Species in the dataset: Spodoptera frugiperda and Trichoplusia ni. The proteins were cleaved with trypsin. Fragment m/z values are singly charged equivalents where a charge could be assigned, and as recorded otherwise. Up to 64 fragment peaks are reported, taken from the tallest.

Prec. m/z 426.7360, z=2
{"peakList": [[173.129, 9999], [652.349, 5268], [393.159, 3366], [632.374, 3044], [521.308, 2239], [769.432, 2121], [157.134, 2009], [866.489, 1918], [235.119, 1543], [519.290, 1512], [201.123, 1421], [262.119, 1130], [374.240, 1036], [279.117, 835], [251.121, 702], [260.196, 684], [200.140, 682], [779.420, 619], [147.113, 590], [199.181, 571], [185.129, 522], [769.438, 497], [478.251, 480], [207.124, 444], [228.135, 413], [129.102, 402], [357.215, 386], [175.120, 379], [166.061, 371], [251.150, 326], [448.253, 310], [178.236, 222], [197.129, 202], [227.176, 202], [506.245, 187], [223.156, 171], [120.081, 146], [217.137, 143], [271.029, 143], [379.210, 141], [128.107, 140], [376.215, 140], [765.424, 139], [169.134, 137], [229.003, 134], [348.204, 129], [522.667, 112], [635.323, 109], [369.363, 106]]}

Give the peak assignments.
147.113 = y1 +K | 260.196 = y2 +I | 374.240 = y3 +N | 521.308 = y4 +F | 652.349 = y5 +M | 201.123 = b2 +SL | 129.102 = y1-18 | 357.215 = y3-17 | 635.323 = y5-17 | 173.129 = a2 | 200.140 = NI-28 internal | 228.135 = NI internal | 251.121 = MF-28 internal | 262.119 = FN internal | 279.117 = MF internal | 393.159 = MFN internal | 506.245 = LMFN internal | 120.081 = F immonium

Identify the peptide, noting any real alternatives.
{"SLMFNIK": "high, 99%"}

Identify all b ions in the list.
b2.

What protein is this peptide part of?
SFRICE_000082 (SFRICE_000082, A0A2H1X338, Spodoptera frugiperda), residues 1092 to 1098; number of other genes with the same peptide: 2.